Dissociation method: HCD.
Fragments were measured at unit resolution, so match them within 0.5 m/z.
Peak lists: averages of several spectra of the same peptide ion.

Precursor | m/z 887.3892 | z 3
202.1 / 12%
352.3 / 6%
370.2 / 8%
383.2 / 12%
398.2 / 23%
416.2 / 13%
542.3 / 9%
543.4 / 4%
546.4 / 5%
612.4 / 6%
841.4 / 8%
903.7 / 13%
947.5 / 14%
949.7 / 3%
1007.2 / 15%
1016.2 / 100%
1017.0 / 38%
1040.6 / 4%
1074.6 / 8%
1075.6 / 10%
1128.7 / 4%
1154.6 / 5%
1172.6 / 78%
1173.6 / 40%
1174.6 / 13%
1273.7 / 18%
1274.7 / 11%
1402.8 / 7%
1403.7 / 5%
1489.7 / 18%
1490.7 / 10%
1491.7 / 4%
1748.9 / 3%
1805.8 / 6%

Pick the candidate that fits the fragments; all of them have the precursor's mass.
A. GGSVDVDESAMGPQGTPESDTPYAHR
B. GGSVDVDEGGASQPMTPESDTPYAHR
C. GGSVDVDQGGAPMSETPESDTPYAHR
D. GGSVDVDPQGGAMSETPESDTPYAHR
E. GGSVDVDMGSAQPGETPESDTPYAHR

D, that is, GGSVDVDPQGGAMSETPESDTPYAHR. b and y ions matched to peaks: 8 for A, 8 for B, 11 for C, 14 for D and 9 for E.

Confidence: 99%
Annotated peaks:
202.1: b3
383.2: y3
398.2: b5-H2O
416.2: b5
546.4: y4
612.4: b7-H2O
841.4: y7-H2O
903.7: y17 2+
1007.2: y19-H2O 2+
1016.2: y19 2+
1040.6: b12
1075.6: y9
1172.6: y10
1173.6: y10 isotope
1273.7: y11
1274.7: y11 isotope
1402.8: y12
1403.7: y12 isotope
1489.7: y13
1490.7: y13 isotope
1748.9: y16
1805.8: y17